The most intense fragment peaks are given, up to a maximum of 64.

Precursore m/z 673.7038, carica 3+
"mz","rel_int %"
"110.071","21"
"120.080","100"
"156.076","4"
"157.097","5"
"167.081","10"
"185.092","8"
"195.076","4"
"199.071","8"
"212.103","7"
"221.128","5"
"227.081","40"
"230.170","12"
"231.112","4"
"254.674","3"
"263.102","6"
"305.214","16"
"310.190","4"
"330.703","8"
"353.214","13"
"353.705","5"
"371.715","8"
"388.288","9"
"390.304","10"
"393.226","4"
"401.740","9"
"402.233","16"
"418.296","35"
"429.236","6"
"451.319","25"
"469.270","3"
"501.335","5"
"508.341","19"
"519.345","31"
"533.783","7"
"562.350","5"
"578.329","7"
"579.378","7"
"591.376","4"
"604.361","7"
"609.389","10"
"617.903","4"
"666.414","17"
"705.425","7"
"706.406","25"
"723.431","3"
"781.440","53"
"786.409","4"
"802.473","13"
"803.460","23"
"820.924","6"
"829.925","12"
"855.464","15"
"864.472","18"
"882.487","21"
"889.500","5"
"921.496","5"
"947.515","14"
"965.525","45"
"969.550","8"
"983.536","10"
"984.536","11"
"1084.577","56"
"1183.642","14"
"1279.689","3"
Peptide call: unknown

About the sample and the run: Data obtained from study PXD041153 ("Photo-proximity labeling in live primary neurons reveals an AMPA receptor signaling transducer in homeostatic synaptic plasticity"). This one is from Rattus norvegicus. Sample details: material: primary neurons. Digestion protease: trypsin. Mass spectrometer used: Orbitrap Exploris 480. Where isotope peaks gave a fragment's charge, it was converted to its singly charged m/z.